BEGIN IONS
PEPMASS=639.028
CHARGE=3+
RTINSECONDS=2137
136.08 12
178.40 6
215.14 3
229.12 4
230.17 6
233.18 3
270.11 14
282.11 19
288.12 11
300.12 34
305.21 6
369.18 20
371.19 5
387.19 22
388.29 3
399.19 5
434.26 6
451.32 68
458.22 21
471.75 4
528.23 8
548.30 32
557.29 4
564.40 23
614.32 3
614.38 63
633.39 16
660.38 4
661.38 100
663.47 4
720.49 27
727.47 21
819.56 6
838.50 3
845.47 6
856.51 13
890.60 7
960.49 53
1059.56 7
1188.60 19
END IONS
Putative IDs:
#1 [TMTpro]-ENLPSDVELYK[TMTpro] (very strong, 99%)
Molecular formula: C74[13C]14H141N15[15N]4O27 | Matched intensity: 72% | Species: Saccharomyces cerevisiae
Peak identities: Imm-Y 136.08 | VE internal 229.12 | PSD-H2O internal 282.11 | PSD internal 300.12 | tag ion 305.21 | PSDV internal 399.19 | b1 434.26 | y1 451.32 | PSDVE internal 528.23 | b2 548.30 | y2 614.38 | a3 633.39 | b3 661.38 | y3 727.47 | y4-H2O 838.50 | b5 845.47 | y4 856.51 | b6 960.49 | b7 1059.56 | b8 1188.60

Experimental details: The sample is from Saccharomyces cerevisiae. Sample conditions: strain: W303; material: cells; genotype: wild type; medium: YEPD (yeast extract, peptone, glucose); method: TMT isobaric labelling. Cleavage enzyme: trypsin. Spectra were acquired by HCD fragmentation.